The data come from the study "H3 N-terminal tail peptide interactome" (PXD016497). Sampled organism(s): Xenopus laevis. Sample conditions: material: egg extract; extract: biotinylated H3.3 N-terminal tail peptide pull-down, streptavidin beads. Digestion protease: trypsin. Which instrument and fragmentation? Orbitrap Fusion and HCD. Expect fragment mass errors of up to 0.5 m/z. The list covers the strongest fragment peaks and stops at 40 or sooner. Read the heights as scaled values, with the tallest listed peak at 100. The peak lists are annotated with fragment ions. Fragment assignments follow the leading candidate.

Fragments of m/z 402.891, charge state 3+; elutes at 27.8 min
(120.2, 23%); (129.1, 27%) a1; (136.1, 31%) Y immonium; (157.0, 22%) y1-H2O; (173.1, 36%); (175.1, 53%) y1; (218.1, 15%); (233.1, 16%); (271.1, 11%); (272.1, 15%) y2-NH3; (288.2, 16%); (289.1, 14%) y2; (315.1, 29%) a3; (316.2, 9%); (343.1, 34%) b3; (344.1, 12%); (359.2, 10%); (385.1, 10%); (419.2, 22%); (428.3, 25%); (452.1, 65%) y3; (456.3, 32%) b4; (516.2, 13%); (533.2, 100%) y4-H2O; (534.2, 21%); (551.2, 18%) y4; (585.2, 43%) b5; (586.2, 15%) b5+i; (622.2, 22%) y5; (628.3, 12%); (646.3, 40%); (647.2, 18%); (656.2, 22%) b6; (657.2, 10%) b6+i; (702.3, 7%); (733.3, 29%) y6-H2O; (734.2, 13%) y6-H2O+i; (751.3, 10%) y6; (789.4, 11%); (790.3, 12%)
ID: RSVIEAVYNR
Confidence: 0.99
Calculated monoisotopic mass: 1205.6517 Da
Share of listed intensity explained: 64%
Bond coverage: 7 of 9
Order not fixed by the main ion series: R1-V3